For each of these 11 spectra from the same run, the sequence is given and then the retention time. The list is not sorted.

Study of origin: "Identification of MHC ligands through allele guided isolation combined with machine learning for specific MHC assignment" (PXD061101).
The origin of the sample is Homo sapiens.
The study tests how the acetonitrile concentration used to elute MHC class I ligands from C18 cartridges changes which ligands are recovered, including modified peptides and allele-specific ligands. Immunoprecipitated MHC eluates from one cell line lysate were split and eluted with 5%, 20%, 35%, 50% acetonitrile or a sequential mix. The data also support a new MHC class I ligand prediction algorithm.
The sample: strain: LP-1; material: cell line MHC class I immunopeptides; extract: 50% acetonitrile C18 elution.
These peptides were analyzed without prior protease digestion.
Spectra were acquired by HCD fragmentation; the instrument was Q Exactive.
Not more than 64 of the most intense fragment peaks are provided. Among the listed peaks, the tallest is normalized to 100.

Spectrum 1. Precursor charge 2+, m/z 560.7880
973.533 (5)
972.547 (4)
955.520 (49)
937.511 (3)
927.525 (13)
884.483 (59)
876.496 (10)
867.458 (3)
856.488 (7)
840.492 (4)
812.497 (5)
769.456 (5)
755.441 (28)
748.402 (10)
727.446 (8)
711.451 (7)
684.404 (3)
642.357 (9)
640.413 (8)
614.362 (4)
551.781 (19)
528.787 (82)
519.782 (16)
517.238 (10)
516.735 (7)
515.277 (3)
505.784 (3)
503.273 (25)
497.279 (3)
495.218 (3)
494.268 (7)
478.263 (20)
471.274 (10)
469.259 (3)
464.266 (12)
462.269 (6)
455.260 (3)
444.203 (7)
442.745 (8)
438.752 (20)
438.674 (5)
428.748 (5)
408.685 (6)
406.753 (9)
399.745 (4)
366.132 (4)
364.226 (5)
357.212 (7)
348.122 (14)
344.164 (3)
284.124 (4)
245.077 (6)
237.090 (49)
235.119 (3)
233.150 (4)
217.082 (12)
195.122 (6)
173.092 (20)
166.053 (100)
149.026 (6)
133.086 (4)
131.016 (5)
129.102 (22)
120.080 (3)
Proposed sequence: DEKRLLEAM(ox)
Assignment confidence: very high
Other contenders: none
Assignments: {"y1": 166.053, "y2-CH4SO": 173.092, "a2": 217.082, "y2": 237.090, "b2": 245.077, "y3-H2O": 348.122, "y3": 366.132, "y7-CH4SO(2+)": 406.753, "y7(2+)": 438.752, "b7(2+)": 442.745, "b8-H2O(2+)": 469.259, "y8-CH4SO(2+)": 471.274, "b8(2+)": 478.263, "y8-H2O(2+)": 494.268, "y8(2+)": 503.273, "parent-CH4SO(2+)": 528.787, "parent-H2O(2+)": 551.781, "a5": 614.362, "b5": 642.357, "y6-CH4SO": 684.404, "a6": 727.446, "y6": 748.402, "b6": 755.441, "y7-CH4SO": 812.497, "a7": 856.488, "b7-NH3": 867.458, "y7": 876.496, "b7": 884.483, "a8": 927.525, "b8-H2O": 937.511, "b8": 955.520}
tR = 21.3 min

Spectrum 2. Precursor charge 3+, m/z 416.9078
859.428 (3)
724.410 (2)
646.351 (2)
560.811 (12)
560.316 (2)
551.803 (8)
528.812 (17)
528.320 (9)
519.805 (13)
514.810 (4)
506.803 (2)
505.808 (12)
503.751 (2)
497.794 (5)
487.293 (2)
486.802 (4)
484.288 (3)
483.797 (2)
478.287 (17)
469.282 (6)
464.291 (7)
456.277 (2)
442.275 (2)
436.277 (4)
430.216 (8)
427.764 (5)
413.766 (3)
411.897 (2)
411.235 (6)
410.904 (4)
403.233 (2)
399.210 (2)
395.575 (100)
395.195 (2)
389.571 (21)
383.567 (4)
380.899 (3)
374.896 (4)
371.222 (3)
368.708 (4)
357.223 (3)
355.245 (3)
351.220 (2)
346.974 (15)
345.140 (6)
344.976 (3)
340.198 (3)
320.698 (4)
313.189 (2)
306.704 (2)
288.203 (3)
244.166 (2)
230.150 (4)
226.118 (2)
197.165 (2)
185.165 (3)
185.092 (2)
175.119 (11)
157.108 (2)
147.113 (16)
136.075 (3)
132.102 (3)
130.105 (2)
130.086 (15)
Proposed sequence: RVVERTITM(ox)K
Assignment confidence: very high
Other contenders: none
Assignments: {"y1-NH3": 130.086, "y1": 147.113, "y2-CH4SO": 230.150, "b5(2+)": 320.698, "b3": 355.245, "b6(2+)": 371.222, "y3": 395.195, "parent-CH4SO(3+)": 395.575, "parent-H2O(3+)": 410.904, "parent-NH3(3+)": 411.235, "b7(2+)": 427.764, "b8-H2O(2+)": 469.282, "b8(2+)": 478.287, "b4": 484.288, "b9(2+)": 551.803, "b6-NH3": 724.410}
tR = 4.3 min

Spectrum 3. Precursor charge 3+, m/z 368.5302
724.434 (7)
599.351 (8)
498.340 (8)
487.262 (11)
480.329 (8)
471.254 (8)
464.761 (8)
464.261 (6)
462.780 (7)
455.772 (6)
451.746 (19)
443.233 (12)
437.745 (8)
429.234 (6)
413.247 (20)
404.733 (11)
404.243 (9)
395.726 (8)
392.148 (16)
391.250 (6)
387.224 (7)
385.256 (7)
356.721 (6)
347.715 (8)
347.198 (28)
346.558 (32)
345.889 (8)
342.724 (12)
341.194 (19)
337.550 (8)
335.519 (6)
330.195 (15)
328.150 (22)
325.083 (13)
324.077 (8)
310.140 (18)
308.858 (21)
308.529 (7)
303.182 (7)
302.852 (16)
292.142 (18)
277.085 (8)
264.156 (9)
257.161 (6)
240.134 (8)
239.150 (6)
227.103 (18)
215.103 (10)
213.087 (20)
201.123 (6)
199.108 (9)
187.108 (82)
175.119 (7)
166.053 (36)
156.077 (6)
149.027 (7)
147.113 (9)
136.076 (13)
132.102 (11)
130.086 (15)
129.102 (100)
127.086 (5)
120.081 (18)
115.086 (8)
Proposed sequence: DVKQKIPEM(ox)
Assignment confidence: very high
Other contenders: none
Assignments: {"y1": 166.053, "a2": 187.108, "b2": 215.103, "y2-H2O": 277.085, "y3-CH4SO": 328.150, "parent-CH4SO(3+)": 347.198, "b6-H2O(2+)": 347.715, "b6(2+)": 356.721, "int. KQK": 385.256, "y3": 392.148, "b4": 471.254, "int. KQKI": 498.340, "b5": 599.351}
tR = 13.7 min

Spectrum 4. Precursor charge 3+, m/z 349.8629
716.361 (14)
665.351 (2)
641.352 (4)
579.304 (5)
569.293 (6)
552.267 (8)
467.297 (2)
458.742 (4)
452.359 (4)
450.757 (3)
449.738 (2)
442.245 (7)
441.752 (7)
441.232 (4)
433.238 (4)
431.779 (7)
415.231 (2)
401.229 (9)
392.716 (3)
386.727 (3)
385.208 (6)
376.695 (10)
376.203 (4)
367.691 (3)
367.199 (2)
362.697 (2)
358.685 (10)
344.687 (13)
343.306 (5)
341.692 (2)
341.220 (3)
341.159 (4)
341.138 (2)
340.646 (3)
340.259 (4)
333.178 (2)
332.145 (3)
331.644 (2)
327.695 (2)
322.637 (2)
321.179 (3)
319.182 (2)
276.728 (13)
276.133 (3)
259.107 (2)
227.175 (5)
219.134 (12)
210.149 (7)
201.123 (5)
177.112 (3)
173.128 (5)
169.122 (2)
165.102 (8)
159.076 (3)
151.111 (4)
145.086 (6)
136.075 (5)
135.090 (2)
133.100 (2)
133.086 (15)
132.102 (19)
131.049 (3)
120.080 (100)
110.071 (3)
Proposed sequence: FQFRHLSL
Assignment confidence: very high
Other contenders: none
Assignments: {"immonium H": 110.071, "immonium F": 120.080, "y1": 132.102, "y2-H2O": 201.123, "y2": 219.134, "b2-NH3": 259.107, "b2": 276.133, "b5(2+)": 358.685, "y6(2+)": 386.727, "b6(2+)": 415.231, "int. FRH": 441.232, "y7-H2O(2+)": 441.752, "y7-NH3(2+)": 442.245, "b7-H2O(2+)": 449.738, "y7(2+)": 450.757, "b7(2+)": 458.742, "int. QFRH": 569.293, "b4": 579.304, "b5": 716.361}
tR = 56.1 min

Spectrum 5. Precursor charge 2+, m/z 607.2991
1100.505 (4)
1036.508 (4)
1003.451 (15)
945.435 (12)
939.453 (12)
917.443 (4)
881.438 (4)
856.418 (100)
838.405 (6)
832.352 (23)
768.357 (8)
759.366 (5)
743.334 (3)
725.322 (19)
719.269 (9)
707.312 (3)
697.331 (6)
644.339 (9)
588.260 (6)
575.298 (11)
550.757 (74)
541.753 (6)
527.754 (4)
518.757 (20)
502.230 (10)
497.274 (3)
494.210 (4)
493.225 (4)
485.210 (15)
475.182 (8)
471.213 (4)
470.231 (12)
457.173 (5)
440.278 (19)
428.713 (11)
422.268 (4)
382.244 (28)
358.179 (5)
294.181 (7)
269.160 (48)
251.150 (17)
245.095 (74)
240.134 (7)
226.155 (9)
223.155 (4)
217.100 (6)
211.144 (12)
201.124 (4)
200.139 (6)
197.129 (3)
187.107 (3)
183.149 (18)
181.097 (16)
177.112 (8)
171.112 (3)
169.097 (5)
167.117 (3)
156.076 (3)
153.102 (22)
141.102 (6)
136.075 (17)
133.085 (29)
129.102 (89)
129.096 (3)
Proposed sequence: IPM(ox)PDFDLHL
Assignment confidence: very high
Other contenders: none
Assignments: {"a2": 183.149, "b2": 211.144, "int. PM(ox)-CO": 217.100, "int. PM(ox)": 245.095, "y2-H2O": 251.150, "y2": 269.160, "b3-CH4SO": 294.181, "b3": 358.179, "y3": 382.244, "y7(2+)": 428.713, "int. PM(ox)PD": 457.173, "y8-CH4SO(2+)": 470.231, "int. PDFD": 475.182, "y8-H2O(2+)": 493.225, "y4": 497.274, "y8(2+)": 502.230, "y9-CH4SO(2+)": 518.757, "b9(2+)": 541.753, "y9(2+)": 550.757, "parent-CH4SO(2+)": 575.298, "y5": 644.339, "int. PM(ox)PDFD": 719.269, "int. PDFDLH": 725.322, "y6": 759.366, "b7-CH4SO": 768.357, "b7": 832.352, "y7-H2O": 838.405, "y7": 856.418, "b8-CH4SO": 881.438, "a8": 917.443, "y8-CH4SO": 939.453, "b8": 945.435, "y8": 1003.451, "y9-CH4SO": 1036.508, "y9": 1100.505}
tR = 80.6 min

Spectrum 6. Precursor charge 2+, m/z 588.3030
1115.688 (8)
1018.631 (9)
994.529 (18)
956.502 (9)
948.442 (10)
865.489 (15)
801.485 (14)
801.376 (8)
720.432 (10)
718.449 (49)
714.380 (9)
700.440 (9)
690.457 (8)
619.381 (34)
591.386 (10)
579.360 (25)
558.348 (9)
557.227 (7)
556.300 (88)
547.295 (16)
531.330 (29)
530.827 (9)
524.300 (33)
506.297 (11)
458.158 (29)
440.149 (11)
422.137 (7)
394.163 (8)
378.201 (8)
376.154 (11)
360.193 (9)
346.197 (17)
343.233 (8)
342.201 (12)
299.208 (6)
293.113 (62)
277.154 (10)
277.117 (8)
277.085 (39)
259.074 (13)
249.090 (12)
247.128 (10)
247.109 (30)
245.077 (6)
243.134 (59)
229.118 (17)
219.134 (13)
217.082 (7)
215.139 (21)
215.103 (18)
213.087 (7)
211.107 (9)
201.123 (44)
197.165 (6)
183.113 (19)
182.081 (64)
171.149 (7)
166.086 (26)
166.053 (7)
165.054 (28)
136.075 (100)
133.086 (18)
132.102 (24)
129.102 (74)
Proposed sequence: KTLYLVM(ox)EY
Assignment confidence: very high
Other contenders: none
Assignments: {"immonium Y": 136.075, "y1": 182.081, "y2-H2O": 293.113, "b3": 343.233, "int. LVM(ox)": 360.193, "int. VM(ox)E": 376.154, "int. TLY": 378.201, "y3-CH4SO": 394.163, "y3-H2O": 440.149, "y3": 458.158, "b4": 506.297, "y4": 557.227, "a5": 591.386, "b5": 619.381, "a6": 690.457, "b6-H2O": 700.440, "b6": 718.449, "b7-CH4SO": 801.485, "b7": 865.489, "b8": 994.529}
tR = 53.9 min

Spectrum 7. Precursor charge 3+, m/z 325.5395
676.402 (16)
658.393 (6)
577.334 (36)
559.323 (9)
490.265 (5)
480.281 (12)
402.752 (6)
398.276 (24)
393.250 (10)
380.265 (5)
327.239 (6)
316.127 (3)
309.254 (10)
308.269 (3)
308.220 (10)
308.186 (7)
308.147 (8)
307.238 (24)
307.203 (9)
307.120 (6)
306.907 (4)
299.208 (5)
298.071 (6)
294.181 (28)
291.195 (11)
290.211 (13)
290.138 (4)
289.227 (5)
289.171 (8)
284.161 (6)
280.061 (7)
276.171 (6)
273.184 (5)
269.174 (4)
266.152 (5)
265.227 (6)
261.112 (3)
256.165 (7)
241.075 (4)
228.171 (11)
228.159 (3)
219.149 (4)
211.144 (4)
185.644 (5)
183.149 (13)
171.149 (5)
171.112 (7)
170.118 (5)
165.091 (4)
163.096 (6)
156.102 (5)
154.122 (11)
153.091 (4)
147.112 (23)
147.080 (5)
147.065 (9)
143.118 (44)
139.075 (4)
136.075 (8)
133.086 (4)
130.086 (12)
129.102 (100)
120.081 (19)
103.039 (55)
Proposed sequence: AVKVPSVFK
Assignment confidence: very high
Other contenders: none
Assignments: {"immonium F": 120.081, "y1-H2O": 129.102, "y1-NH3": 130.086, "a2": 143.118, "y1": 147.112, "b2": 171.112, "y2-H2O": 276.171, "int. VPS": 284.161, "y5(2+)": 289.171, "y2": 294.181, "b3": 299.208, "int. VKV": 327.239, "b4-H2O": 380.265, "y3": 393.250, "b4": 398.276, "y7(2+)": 402.752, "y4": 480.281, "y5-H2O": 559.323, "y5": 577.334, "y6-H2O": 658.393, "y6": 676.402}
tR = 39.9 min

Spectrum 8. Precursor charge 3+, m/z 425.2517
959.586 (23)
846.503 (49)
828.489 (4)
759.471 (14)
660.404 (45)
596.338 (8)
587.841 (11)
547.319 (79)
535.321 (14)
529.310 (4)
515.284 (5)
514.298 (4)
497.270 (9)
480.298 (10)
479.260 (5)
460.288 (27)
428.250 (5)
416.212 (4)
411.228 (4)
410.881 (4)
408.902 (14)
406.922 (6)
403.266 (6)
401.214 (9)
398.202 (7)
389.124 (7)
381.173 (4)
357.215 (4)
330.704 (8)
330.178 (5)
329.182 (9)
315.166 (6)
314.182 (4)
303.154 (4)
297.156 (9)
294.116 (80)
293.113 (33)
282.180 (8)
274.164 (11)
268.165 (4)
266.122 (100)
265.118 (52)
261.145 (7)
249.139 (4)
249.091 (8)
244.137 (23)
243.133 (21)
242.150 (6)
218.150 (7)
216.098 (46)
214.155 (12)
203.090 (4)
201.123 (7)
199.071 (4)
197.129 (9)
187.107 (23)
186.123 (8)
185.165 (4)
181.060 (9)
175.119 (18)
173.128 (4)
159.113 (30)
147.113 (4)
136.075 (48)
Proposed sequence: VSQISVLSGGKAK
Assignment confidence: very high
Other contenders: none
Assignments: {"y1": 147.113, "a2": 159.113, "int. GK": 186.123, "b2": 187.107, "y2-NH3": 201.123, "int. QI-CO": 214.155, "int. SQ": 216.098, "y2": 218.150, "int. QI": 242.150, "y6(2+)": 274.164, "b3-H2O": 297.156, "int. GGKA": 314.182, "b3": 315.166, "int. SQI": 329.182, "int. SGGK": 330.178, "y7(2+)": 330.704, "int. VLSG": 357.215, "y4": 403.266, "int. SQIS": 416.212, "b4": 428.250, "y5": 460.288, "y10(2+)": 480.298, "b5-H2O": 497.270, "b5": 515.284, "y6-H2O": 529.310, "y11-H2O(2+)": 535.321, "y6": 547.319, "y12(2+)": 587.841, "b6-H2O": 596.338, "y7": 660.404, "y8": 759.471, "y9-H2O": 828.489, "y9": 846.503, "y10": 959.586}
tR = 27.3 min

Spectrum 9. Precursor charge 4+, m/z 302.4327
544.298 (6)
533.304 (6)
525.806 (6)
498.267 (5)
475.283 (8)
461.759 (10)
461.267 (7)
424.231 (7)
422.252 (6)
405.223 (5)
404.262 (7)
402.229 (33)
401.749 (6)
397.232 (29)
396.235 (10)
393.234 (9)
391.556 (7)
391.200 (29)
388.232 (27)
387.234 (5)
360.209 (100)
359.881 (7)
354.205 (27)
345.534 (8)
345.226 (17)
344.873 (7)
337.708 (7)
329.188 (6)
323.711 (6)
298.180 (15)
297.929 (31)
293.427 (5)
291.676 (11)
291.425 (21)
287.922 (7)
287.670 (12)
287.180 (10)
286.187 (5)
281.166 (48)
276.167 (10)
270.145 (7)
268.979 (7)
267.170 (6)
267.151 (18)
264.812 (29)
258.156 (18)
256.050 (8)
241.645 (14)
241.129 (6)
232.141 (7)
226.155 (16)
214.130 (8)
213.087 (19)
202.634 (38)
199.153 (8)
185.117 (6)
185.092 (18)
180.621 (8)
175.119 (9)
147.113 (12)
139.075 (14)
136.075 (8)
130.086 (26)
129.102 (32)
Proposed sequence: RTFRIETRK
Assignment confidence: very high
Other contenders: none
Assignments: {"y1-H2O": 129.102, "y1-NH3": 130.086, "y1": 147.113, "y3(2+)": 202.634, "b2-NH3": 241.129, "b2": 258.156, "b4(2+)": 281.166, "y2-NH3": 286.187, "parent-H2O(4+)": 297.929, "parent-H2O(4+) iso1": 298.180, "b5(2+)": 337.708, "b8(3+)": 354.205, "y3-NH3": 387.234, "y6-NH3(2+)": 393.234, "y6(2+)": 401.749, "b6(2+)": 402.229, "y3": 404.262, "b3": 405.223, "y7(2+)": 475.283, "y8(2+)": 525.806, "y4": 533.304, "b4-NH3": 544.298}
tR = 7.3 min

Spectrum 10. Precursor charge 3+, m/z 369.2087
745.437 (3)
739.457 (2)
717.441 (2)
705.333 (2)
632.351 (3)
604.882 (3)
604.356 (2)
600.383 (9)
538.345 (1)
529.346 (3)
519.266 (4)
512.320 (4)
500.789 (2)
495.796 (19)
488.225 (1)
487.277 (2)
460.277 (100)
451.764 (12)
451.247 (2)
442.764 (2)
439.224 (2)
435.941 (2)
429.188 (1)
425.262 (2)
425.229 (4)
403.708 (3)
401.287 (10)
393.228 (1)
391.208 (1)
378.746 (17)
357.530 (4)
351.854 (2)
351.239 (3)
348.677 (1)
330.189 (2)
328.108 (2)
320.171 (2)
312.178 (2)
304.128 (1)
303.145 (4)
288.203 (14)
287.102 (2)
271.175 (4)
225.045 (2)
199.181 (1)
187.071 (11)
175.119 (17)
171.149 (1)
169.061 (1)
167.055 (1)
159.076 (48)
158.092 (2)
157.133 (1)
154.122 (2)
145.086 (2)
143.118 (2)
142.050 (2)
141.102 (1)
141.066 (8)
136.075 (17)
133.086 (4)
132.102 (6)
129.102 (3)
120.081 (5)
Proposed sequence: DAYRAQILR
Assignment confidence: very high
Other contenders: none
Assignments: {"immonium Y": 136.075, "y1-NH3": 158.092, "a2": 159.076, "b2-H2O": 169.061, "y1": 175.119, "b2": 187.071, "y2-NH3": 271.175, "y2": 288.203, "int. YR": 320.171, "y6(2+)": 378.746, "int. AYR": 391.208, "y3": 401.287, "y7-NH3(2+)": 451.764, "y7(2+)": 460.277, "y8-NH3(2+)": 487.277, "b4-H2O": 488.225, "y8(2+)": 495.796, "y4-NH3": 512.320, "int. YRAQ": 519.266, "y4": 529.346, "y5": 600.383, "b6": 705.333, "y6-NH3": 739.457}
tR = 27.2 min

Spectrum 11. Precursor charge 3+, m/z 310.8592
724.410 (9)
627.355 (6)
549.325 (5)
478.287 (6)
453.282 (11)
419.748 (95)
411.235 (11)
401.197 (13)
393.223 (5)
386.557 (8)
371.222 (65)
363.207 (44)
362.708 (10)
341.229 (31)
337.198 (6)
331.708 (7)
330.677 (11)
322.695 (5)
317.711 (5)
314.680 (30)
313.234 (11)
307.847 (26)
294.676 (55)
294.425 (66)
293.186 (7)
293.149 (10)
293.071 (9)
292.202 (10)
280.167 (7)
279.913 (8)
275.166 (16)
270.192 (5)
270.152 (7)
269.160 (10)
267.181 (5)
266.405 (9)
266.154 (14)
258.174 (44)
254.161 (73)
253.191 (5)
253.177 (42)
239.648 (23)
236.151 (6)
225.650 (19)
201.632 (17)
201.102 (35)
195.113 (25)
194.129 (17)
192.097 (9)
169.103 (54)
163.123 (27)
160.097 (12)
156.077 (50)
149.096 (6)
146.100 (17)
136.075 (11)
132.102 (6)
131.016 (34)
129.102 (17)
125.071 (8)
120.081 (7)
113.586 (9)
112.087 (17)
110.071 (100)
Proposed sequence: RLAHALLH
Assignment confidence: very high
Other contenders: none
Assignments: {"immonium H": 110.071, "immonium R-NH3": 112.087, "y1": 156.077, "b4(2+)": 239.648, "y2": 269.160, "b2": 270.192, "b5(2+)": 275.166, "a3": 313.234, "b6(2+)": 331.708, "b3": 341.229, "int. LAHA": 393.223, "y4": 453.282, "b4": 478.287, "b5": 549.325}
tR = 12.5 min